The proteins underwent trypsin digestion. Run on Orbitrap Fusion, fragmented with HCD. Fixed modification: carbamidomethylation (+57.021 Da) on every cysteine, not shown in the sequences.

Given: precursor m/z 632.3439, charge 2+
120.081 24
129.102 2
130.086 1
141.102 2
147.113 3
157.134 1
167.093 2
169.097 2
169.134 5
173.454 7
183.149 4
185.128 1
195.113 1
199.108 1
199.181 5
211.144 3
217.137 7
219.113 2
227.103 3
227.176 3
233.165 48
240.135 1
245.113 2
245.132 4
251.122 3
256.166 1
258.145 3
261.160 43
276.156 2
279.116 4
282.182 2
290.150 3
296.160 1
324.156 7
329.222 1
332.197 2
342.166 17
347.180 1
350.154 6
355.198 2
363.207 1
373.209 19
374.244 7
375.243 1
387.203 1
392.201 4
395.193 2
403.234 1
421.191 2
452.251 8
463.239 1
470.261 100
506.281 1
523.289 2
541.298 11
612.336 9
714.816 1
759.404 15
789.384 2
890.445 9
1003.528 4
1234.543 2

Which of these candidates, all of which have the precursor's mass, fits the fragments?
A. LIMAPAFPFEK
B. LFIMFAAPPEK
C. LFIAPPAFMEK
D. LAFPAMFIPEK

Select B (LFIMFAAPPEK). For the b and y ions, the match counts are 3 for A, 11 for B, 6 for C and 5 for D.

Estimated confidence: 0.99
Peak identities: y4 = 470.261 | a2 = 233.165 | b2 = 261.160 | imm(F) = 120.081 | y3 = 373.209 | y7 = 759.404 | y5 = 541.298 | y8 = 890.445 | y6 = 612.336 | y4-H2O = 452.251 | internal-IM-CO = 217.137 | b3 = 374.244 | internal-PPE = 324.156 | internal-MFA = 350.154 | internal-IM = 245.132 | internal-FIM = 392.201 | internal-MF = 279.116 | y9 = 1003.528 | internal-MF-CO = 251.122 | internal-PE = 227.103 | internal-FAA = 290.150 | y1 = 147.113 | y2-H2O = 258.145 | internal-MFAA = 421.191 | internal-AP = 169.097 | y3-H2O = 355.198 | internal-FA = 219.113 | y2 = 276.156 | y5-H2O = 523.289 | internal-AP-CO = 141.102 | y1-H2O = 129.102 | internal-APPE = 395.193 | internal-PP = 195.113 | y1-NH3 = 130.086 | internal-AAP = 240.135 | internal-FAAP = 387.203 | internal-IMFA = 463.239 | internal-PE-CO = 199.108